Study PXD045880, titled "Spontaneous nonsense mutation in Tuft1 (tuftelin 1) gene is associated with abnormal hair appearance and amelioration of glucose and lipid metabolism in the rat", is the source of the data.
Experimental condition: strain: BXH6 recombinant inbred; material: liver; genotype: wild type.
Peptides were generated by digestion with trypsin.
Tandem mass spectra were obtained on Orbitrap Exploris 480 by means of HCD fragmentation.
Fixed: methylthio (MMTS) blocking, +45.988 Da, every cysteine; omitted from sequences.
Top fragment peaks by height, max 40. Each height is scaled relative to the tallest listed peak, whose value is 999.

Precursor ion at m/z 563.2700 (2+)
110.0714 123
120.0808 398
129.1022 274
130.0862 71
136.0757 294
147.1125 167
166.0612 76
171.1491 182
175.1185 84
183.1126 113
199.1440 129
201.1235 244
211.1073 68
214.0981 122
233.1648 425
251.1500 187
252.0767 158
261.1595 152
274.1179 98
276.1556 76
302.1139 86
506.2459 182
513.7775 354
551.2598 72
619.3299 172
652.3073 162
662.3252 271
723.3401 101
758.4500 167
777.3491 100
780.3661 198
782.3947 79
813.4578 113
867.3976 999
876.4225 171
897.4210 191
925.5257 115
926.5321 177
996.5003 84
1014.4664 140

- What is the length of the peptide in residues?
  9 residues.

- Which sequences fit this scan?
  EVDYLTEEK (confident)

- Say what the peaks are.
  {"y1-H2O": 129.1022, "y1-NH3": 130.0862, "imm. Y": 136.0757, "y1": 147.1125, "a2": 201.1235, "b2-H2O": 211.1073, "y2": 276.1556, "y4": 506.2459, "y5": 619.3299, "y6": 782.3947, "y7": 897.4210}

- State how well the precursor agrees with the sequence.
  The calculated m/z comes out at 563.2691, for an error of +1.5 ppm.

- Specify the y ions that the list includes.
  y1, y2, y4, y5, y6 and y7.